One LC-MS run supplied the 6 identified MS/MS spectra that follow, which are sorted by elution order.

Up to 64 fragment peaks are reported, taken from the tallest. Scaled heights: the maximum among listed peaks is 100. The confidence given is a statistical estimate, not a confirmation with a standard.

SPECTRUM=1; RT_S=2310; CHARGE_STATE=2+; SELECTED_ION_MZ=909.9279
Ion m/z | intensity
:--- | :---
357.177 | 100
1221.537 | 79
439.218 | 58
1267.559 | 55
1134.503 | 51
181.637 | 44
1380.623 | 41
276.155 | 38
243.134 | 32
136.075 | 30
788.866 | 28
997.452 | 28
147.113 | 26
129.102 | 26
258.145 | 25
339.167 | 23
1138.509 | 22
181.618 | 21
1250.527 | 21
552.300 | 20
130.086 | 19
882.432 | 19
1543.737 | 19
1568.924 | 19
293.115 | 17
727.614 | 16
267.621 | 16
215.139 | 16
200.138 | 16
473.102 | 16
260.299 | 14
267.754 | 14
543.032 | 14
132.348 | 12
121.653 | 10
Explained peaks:
* 147.11 = y1 +K
* 276.16 = y2 +E
* 439.22 = y3 +Y
* 552.30 = y4 +I
* 882.43 = y7 +NSE
* 997.45 = y8 +D
* 1134.50 = y9 +H
* 1221.54 = y10 +S
* 788.87 = y13²⁺ +NLQ
* 243.13 = b2 +IE
* 357.18 = b3 +N
* 1138.51 = b10
* 1267.56 = b11 +E
* 1380.62 = b12 +I
* 129.10 = y1-H2O
* 130.09 = y1-NH3
* 258.15 = y2-H2O
* 339.17 = b3-H2O
* 1250.53 = b11-NH3
* 215.14 = a2
* 293.12 = internal YE
* 136.08 = imm. Y
Candidate peptides:
1. IENLQSHDNSEIYEK	99%
Precursor mass error: -1.1 ppm; Explained intensity: 77%

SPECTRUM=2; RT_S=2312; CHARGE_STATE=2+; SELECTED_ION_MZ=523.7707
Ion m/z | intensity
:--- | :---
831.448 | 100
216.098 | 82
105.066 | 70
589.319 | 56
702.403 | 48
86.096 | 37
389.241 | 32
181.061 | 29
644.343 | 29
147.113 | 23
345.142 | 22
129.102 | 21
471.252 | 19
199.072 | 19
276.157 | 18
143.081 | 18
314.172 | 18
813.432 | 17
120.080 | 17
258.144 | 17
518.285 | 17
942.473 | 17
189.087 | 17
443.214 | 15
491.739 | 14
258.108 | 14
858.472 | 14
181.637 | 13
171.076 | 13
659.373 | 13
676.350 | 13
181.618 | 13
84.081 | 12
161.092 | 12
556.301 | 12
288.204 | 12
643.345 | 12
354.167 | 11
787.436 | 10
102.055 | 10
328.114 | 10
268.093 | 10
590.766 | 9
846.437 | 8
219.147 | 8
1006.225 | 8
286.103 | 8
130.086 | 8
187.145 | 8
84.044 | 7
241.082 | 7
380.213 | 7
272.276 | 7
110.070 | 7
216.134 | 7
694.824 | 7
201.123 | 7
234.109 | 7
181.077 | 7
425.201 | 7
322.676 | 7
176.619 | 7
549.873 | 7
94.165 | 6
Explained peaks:
* 147.11 = y1 +K
* 276.16 = y2 +E
* 389.24 = y3 +L
* 518.29 = y4 +E
* 589.32 = y5 +A
* 702.40 = y6 +L
* 831.45 = y7 +E
* 216.10 = b2 +SQ
* 345.14 = b3 +E
* 129.10 = y1-H2O
* 130.09 = y1-NH3
* 258.14 = y2-H2O
* 813.43 = y7-H2O
* 942.47 = y8-NH3
* 471.25 = y8-H2O²⁺
* 199.07 = b2-NH3
* 328.11 = b3-NH3
* 258.11 = internal QE
* 314.17 = internal ELA
* 443.21 = internal ELAE
* 84.04 = imm. E-H2O
* 84.08 = imm. K-NH3
* 86.10 = imm. L/I
* 102.06 = imm. E
Candidate peptides:
1. SQELAELEK	99%
Precursor mass error: -2.2 ppm; Explained intensity: 56%

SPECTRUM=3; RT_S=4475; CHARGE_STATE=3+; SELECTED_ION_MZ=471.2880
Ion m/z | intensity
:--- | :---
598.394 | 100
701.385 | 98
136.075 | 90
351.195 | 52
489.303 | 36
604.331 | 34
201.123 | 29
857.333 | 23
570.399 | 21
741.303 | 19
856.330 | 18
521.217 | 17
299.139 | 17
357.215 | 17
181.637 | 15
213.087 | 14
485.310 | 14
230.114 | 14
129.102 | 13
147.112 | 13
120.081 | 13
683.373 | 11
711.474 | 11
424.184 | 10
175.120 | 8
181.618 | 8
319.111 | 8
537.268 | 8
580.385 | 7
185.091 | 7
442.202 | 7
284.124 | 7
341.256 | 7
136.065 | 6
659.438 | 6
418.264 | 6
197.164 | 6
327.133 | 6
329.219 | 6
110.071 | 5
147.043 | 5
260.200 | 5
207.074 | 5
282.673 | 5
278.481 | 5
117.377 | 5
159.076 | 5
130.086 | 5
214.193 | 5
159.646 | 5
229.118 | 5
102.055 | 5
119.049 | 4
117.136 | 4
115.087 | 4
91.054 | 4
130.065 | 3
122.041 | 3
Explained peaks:
* 147.11 = y1 +K
* 260.20 = y2 +L
* 418.26 = y4 +GT
* 489.30 = y5 +A
* 604.33 = y6 +D
* 701.39 = y7 +P
* 351.20 = y7²⁺
* 341.26 = b3 +KLV
* 485.31 = b5 +SG
* 598.39 = b6 +L
* 711.47 = b7 +I
* 129.10 = y1-H2O
* 130.09 = y1-NH3
* 201.12 = y4-NH3²⁺
* 683.37 = y7-H2O
* 580.39 = b6-H2O
* 214.19 = a2
* 570.40 = a6
* 159.08 = internal GT
* 185.09 = internal PD-CO
* 213.09 = internal PD
* 230.11 = internal AGT
* 284.12 = internal PDA
* 357.22 = internal LVSG
Candidate peptides:
1. KLVSGLIPDAGTLK	99%
Precursor mass error: -1.7 ppm; Explained intensity: 60%

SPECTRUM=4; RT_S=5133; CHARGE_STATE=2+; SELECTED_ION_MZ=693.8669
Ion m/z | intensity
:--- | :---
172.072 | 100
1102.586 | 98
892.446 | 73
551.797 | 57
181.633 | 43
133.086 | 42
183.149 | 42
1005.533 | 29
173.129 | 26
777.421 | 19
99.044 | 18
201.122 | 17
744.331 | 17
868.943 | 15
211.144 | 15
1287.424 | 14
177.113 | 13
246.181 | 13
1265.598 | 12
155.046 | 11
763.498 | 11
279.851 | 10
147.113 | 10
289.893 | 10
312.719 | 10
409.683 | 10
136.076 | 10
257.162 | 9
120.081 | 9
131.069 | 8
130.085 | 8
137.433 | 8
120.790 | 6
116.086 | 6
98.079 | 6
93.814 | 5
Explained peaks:
* 147.11 = y1 +K
* 246.18 = y2 +V
* 777.42 = y7
* 892.45 = y8 +D
* 1005.53 = y9 +I
* 1102.59 = y10 +P
* 551.80 = y10²⁺
* 172.07 = b2 +GN
* 130.09 = y1-NH3
* 155.05 = b2-NH3
* 257.16 = a3
* 183.15 = internal LP-CO
* 211.14 = internal LP
Candidate peptides:
1. GNLPIDGTMEIVK	99%
Precursor mass error: -2.3 ppm; Explained intensity: 60%

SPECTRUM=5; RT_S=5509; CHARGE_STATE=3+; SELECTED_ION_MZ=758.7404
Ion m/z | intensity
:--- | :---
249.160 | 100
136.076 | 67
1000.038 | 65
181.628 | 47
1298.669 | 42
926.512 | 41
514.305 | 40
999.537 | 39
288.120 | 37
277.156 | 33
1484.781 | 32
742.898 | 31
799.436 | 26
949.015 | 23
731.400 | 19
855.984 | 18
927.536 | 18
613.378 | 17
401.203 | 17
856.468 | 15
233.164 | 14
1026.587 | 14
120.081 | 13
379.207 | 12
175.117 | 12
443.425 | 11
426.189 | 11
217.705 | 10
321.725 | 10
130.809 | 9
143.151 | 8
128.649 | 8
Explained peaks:
* 175.12 = y1 +R
* 514.31 = y5
* 613.38 = y6 +V
* 926.51 = y9 +GQQ
* 1298.67 = y13
* 1484.78 = y15 +SV
* 742.90 = y15²⁺
* 799.44 = y16²⁺ +I
* 855.98 = y17²⁺ +I
* 949.02 = y19²⁺ +GE
* 999.54 = y20²⁺ +T
* 277.16 = b2 +YL
* 249.16 = a2
* 288.12 = internal TGE
* 401.20 = internal LTGE
* 136.08 = imm. Y
* 1000.04 = y20²⁺ isotope
Candidate peptides:
1. YLTGEIISVGSEVGQQVGPGKR	90%
Precursor mass error: -1.0 ppm; Explained intensity: 75%

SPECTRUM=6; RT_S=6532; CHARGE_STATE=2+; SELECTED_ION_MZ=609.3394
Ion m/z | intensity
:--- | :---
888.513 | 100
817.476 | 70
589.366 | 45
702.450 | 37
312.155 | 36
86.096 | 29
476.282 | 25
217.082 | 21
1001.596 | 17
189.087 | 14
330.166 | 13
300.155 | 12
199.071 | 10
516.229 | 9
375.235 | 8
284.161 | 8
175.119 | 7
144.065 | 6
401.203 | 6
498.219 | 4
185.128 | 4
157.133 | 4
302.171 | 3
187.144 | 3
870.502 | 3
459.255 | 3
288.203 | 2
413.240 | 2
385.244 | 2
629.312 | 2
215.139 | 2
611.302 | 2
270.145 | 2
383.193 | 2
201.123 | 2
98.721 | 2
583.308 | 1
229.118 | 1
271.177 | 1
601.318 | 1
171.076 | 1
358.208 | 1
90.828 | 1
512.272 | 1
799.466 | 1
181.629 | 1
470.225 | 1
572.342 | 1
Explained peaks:
* 175.12 = y1 +R
* 288.20 = y2 +I
* 375.24 = y3 +S
* 476.28 = y4 +T
* 589.37 = y5 +I
* 702.45 = y6 +I
* 817.48 = y7 +D
* 888.51 = y8 +A
* 1001.60 = y9 +I
* 217.08 = b2 +DT
* 330.17 = b3 +I
* 401.20 = b4 +A
* 516.23 = b5 +D
* 629.31 = b6 +I
* 271.18 = y2-NH3
* 358.21 = y3-NH3
* 459.26 = y4-NH3
* 572.34 = y5-NH3
* 799.47 = y7-H2O
* 870.50 = y8-H2O
* 199.07 = b2-H2O
* 312.16 = b3-H2O
* 383.19 = b4-H2O
* 498.22 = b5-H2O
* 611.30 = b6-H2O
* 189.09 = a2
* 302.17 = a3
* 601.32 = a6
* 157.13 = internal IA-CO
* 185.13 = internal IA
* 187.14 = internal TI-CO
* 201.12 = internal SI
* 215.14 = internal TI
* 229.12 = internal DI
* 300.16 = internal IAD
* 413.24 = internal IADI
* 86.10 = imm. L/I
Candidate peptides:
1. DTIADIITSIR	99%
Precursor mass error: -1.7 ppm; Explained intensity: 95%; Protein: Small ribosomal subunit protein uS8c (rps8, P56801); Position in protein: 4-14; Taxon: Arabidopsis thaliana

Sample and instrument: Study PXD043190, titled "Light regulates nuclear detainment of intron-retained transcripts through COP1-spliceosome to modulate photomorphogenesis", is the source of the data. The origin of the sample is Arabidopsis thaliana. enzyme=trypsin. Recorded with HCD fragmentation (instrument: Orbitrap Fusion).